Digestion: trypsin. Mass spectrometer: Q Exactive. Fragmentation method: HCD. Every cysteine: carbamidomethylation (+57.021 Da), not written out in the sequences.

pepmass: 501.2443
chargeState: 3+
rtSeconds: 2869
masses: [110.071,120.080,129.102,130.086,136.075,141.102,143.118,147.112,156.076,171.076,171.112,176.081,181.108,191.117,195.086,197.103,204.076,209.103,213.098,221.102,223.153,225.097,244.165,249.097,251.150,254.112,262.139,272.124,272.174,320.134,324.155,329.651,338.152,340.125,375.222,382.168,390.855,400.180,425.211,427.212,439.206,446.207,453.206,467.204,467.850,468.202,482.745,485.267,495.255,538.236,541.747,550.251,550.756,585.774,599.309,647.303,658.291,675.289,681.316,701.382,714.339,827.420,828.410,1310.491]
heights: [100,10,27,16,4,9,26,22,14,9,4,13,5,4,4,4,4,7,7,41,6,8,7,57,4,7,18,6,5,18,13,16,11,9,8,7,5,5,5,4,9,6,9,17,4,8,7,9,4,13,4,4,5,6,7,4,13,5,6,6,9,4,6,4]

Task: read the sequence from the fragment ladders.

The precursor sits at m/z 501.2443 with charge 3+, so the neutral mass is 1500.711 Da.

The y ions, taken from the C-terminus, build up from water plus a proton (19.018):
y1 147.112: +128.094 = K
y2 262.139: +115.027 = D
y3 375.222: +113.083 = L/I
y5 599.309: +224.087 = a gap that fits H + S (order open)
y6 714.339: +115.030 = D
y7 827.420: +113.081 = L/I
Gap from the last y ion to MH+: 674.30 = a gap that this step does not resolve

Here is the b series, read from the N-terminus and starting from a proton (1.007):
b2 249.097: +248.090 = a gap that fits M(+15.99) + T (order open)
b3 320.134: +71.037 = A
b4 467.204: +147.070 = F
b5 538.236: +71.032 = A
b6 675.289: +137.053 = H

The steps fix [248.090]AFAHLD[224.087]LDK, where a mass stands for residues that they leave open. Read L as L or I.

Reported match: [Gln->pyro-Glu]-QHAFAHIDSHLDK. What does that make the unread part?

The gap of 248.090 is [Gln->pyro-Glu]-QH, calculated 248.091.
The gap of 224.087 is SH, calculated 224.091.
Total: 1500.711 Da calculated, 1500.711 Da from the precursor.

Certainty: 99%
Assigned peaks: 110.071 [imm H], 120.080 [imm F], 129.102 [y1-H2O], 130.086 [y1-NH3], 147.112 [y1], 181.108 [int HA-CO], 209.103 [int HA], 221.102 [a2], 223.153 [int HI-CO], 225.097 [b4-H2O++], 249.097 [b2], 251.150 [int HI], 262.139 [y2], 320.134 [b3], 338.152 [b6++], 340.125 [int DSH], 375.222 [y3], 439.206 [a4], 453.206 [int HIDS], 467.204 [b4], 482.745 [y8++], 495.255 [y4-NH3], 538.236 [b5], 599.309 [y5], 647.303 [a6], 675.289 [b6], 714.339 [y6], 827.420 [y7]